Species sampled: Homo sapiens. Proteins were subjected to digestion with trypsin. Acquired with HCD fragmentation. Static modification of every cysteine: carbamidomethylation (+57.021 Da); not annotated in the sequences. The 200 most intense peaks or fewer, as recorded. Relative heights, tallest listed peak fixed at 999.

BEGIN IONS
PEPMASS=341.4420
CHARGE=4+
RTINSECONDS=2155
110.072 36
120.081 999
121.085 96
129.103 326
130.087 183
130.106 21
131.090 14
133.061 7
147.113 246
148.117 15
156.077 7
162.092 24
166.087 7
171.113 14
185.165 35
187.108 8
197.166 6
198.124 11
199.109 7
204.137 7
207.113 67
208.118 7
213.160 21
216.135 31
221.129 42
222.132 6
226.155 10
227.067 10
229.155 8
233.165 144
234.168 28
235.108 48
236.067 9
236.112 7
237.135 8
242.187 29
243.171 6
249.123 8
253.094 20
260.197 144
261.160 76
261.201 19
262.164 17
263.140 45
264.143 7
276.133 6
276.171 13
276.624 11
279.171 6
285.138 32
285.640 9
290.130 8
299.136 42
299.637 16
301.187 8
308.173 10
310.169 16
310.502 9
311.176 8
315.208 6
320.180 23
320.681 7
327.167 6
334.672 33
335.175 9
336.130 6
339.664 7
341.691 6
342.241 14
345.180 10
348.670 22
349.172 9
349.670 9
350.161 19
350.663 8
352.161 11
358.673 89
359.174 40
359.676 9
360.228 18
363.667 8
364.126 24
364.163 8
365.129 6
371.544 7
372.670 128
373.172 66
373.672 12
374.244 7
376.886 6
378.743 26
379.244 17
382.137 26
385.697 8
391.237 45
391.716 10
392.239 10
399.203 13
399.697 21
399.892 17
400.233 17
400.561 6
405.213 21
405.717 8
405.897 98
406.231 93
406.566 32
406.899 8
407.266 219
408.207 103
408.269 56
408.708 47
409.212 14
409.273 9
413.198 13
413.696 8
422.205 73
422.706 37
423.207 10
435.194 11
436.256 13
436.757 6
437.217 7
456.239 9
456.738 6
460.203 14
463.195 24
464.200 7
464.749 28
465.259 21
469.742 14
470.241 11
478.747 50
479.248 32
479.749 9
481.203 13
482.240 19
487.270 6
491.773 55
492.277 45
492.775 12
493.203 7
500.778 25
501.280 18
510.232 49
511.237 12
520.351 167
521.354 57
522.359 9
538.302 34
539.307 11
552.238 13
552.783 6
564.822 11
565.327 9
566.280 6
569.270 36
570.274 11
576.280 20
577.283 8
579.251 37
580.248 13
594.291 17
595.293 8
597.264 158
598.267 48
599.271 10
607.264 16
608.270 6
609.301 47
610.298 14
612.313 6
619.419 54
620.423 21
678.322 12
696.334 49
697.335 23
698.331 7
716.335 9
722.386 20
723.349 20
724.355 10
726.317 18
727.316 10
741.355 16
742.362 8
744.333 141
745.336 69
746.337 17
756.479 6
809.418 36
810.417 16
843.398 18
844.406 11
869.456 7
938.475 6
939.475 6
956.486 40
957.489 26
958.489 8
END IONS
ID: FSKEDHVLFIK, probability 99%
Theoretical neutral mass: 1361.7343 Da | Share of listed intensity explained: 71% | Measured neutral mass: 1361.739 Da | Residues whose order the peaks leave open: none
Fragment ions: 147.113 -> y1, 260.197 -> y2, 407.266 -> y3, 204.137 -> y3^2, 520.351 -> y4, 619.419 -> y5, 756.479 -> y6, 378.743 -> y6^2, 436.256 -> y7^2, 500.778 -> y8^2, 564.822 -> y9^2, 376.886 -> y9^3, 405.897 -> y10^3, 235.108 -> b2, 744.333 -> b6, 372.670 -> b6^2, 843.398 -> b7, 422.205 -> b7^2, 956.486 -> b8, 478.747 -> b8^2, 129.103 -> y1-H2O, 130.087 -> y1-NH3, 242.187 -> y2-H2O, 243.171 -> y2-NH3, 491.773 -> y8-H2O^2, 726.317 -> b6-H2O, 363.667 -> b6-H2O^2, 413.198 -> b7-H2O^2, 938.475 -> b8-H2O, 469.742 -> b8-H2O^2, 207.113 -> a2, 716.335 -> a6, 185.165 -> internal-VL-CO, 198.124 -> internal-SK-H2O, 213.160 -> internal-VL, 216.135 -> internal-SK, 233.165 -> internal-LF-CO, 237.135 -> internal-HV, 253.094 -> internal-DH, 261.160 -> internal-LF, 327.167 -> internal-SKE-H2O, 345.180 -> internal-SKE, 352.161 -> internal-DHV, 360.228 -> internal-VLF, 364.126 -> internal-EDH-H2O, 373.172 -> internal-KED, 374.244 -> internal-LFI, 382.137 -> internal-EDH, 460.203 -> internal-SKED, 481.203 -> internal-EDHV, 510.232 -> internal-KEDH, 110.072 -> imm H, 120.081 -> imm F, 121.085 -> imm F isotope, 130.106 -> y1-H2O isotope, 131.090 -> y1-NH3 isotope, 148.117 -> y1 isotope, 208.118 -> a2 isotope, 234.168 -> internal-LF-CO isotope, 236.112 -> b2 isotope, 261.201 -> y2 isotope, 262.164 -> internal-LF isotope, 365.129 -> internal-EDH-H2O isotope, 379.244 -> y6^2 isotope, 406.231 -> y10^3 isotope, 406.566 -> y10^3 2nd isotope, 406.899 -> y10^3 3rd isotope, 408.269 -> y3 isotope, 409.273 -> y3 2nd isotope, 413.696 -> b7-H2O^2 isotope, 422.706 -> b7^2 isotope, 423.207 -> b7^2 2nd isotope, 436.757 -> y7^2 isotope, 470.241 -> b8-H2O^2 isotope, 479.248 -> b8^2 isotope, 479.749 -> b8^2 2nd isotope, 492.277 -> y8-H2O^2 isotope, 492.775 -> y8-H2O^2 2nd isotope, 501.280 -> y8^2 isotope, 511.237 -> internal-KEDH isotope, 521.354 -> y4 isotope, 522.359 -> y4 2nd isotope, 565.327 -> y9^2 isotope, 620.423 -> y5 isotope, 727.316 -> b6-H2O isotope, 745.336 -> b6 isotope, 746.337 -> b6 2nd isotope, 844.406 -> b7 isotope, 939.475 -> b8-H2O isotope, 957.489 -> b8 isotope, 958.489 -> b8 2nd isotope